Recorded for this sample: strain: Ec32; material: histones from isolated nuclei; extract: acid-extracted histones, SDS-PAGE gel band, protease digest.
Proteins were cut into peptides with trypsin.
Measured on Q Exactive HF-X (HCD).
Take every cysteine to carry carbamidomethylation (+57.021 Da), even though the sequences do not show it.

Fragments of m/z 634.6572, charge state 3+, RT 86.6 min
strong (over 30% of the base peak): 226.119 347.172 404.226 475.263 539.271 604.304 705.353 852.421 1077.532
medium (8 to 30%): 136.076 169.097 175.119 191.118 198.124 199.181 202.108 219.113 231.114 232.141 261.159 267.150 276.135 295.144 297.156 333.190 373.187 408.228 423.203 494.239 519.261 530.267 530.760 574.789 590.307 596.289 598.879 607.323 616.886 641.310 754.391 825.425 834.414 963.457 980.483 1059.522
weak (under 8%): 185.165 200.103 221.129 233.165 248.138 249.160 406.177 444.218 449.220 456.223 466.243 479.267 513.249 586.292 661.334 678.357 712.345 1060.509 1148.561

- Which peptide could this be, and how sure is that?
  FAQFFIAPQFTEAATGR
Certainty: very high, 99%

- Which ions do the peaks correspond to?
  internal AP 169.10, y1 175.12, a2 191.12, internal PQ-CO 198.12, internal AQ 200.10, b2 219.11, internal PQ 226.12, y2 232.14, internal FI-CO 233.17, internal QF-CO 248.14, internal FI 261.16, internal FF-CO 267.15, internal QF 276.14, internal FF 295.14, internal APQ 297.16, y3 333.19, b3 347.17, internal PQF 373.19, y4 404.23, internal FFI 408.23, internal QFF 423.20, a4 466.24, y5 475.26, internal FFIA 479.27, b4 494.24, y10-H2O²⁺ 530.27, y10-NH3²⁺ 530.76, y10²⁺ 539.27, y11²⁺ 574.79, y6-H2O 586.29, y6 604.30, b5 641.31, y7 705.35, b6 754.39, b7 825.43, y8-H2O 834.41, y8 852.42, y9-NH3 963.46, y9 980.48, y10-H2O 1059.52, y10-NH3 1060.51, y10 1077.53, y11 1148.56

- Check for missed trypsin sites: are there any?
  Zero missed sites.

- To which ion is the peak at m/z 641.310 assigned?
  m/z 641.310 is due to b5, that is, the first 5 residues (FAQFF), charge 1+.

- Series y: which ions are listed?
  y1, y2, y3, y4, y5, y6, y7, y8, y9, y10 and y11.

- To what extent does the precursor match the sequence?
  Compared with the calculated m/z (634.6563), the error amounts to +1.4 ppm.